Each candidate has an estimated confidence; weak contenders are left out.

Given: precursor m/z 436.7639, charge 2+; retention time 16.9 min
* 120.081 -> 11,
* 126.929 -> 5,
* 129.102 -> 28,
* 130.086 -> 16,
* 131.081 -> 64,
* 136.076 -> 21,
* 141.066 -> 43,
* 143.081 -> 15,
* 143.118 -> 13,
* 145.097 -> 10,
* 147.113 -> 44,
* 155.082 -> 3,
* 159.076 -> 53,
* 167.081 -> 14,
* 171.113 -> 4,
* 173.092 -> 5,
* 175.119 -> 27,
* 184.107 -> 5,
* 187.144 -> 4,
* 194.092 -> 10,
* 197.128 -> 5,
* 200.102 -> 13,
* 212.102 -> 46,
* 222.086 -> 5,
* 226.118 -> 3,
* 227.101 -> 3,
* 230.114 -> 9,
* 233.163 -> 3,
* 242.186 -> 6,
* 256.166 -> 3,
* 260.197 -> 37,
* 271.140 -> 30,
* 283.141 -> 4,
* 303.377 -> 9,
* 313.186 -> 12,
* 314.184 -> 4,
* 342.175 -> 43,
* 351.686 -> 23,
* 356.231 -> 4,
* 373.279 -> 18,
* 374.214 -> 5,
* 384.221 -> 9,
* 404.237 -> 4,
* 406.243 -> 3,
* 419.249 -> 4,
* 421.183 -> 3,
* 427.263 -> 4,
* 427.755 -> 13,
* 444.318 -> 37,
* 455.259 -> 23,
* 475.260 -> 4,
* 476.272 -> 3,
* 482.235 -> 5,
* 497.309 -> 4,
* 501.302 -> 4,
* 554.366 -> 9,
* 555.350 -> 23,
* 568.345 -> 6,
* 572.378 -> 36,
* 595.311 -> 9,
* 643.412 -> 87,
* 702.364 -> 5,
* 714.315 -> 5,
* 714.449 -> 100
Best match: GTAAQAILK, 99%
Modified residues: none; Calculated mass: 871.5127 Da; Bond coverage: 7 of 8; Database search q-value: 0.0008; Neutral mass: 871.513 Da
Assignments: 129.102 [y1-H2O], 130.086 [y1-NH3], 131.081 [a2], 141.066 [b2-H2O], 143.081 [int. AA], 145.097 [int. TA-CO], 147.113 [y1], 155.082 [int. TA-H2O], 159.076 [b2], 173.092 [int. TA], 200.102 [int. AQ], 212.102 [b3-H2O], 230.114 [b3], 242.186 [y2-H2O], 260.197 [y2], 271.140 [int. AAQ], 283.141 [b4-H2O], 313.186 [int. QAI], 342.175 [int. AAQA], 373.279 [y3], 384.221 [int. AQAI], 427.755 [precursor-H2O++], 444.318 [y4], 482.235 [b6-H2O], 555.350 [y5-NH3], 572.378 [y5], 643.412 [y6], 714.449 [y7]

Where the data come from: The protein sample was treated with trypsin for digestion. Fragmentation was carried out by HCD.